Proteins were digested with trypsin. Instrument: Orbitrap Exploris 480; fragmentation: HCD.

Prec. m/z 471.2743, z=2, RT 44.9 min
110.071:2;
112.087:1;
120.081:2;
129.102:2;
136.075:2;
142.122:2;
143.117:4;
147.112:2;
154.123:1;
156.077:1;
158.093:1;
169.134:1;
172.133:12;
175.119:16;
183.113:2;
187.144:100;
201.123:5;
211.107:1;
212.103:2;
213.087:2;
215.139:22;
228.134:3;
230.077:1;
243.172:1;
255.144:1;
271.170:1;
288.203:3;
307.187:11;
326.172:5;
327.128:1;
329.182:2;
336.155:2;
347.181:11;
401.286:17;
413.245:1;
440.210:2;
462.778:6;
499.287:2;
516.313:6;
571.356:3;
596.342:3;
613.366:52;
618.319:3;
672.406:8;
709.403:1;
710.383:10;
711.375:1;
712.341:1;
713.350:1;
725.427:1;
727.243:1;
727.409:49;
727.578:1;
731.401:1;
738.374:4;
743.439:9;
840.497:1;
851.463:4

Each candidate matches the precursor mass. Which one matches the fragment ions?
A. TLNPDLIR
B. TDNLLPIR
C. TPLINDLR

Answer: A
Totals of matched b and y ions: 10 for A, 3 for B and 4 for C.

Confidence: 99%
Peak identities: 112.087 Imm-R-NH3 | 158.093 y1-NH3 | 175.119 y1 | 187.144 a2 | 212.103 int. NP | 213.087 int. PD | 215.139 b2 | 228.134 int. LN | 288.203 y2 | 307.187 y5++ | 326.172 int. PDL | 327.128 int. NPD | 329.182 b3 | 401.286 y3 | 440.210 int. LNPD | 499.287 y4-NH3 | 516.313 y4 | 596.342 y5-NH3 | 613.366 y5 | 709.403 y6-H2O | 710.383 y6-NH3 | 727.409 y6 | 840.497 y7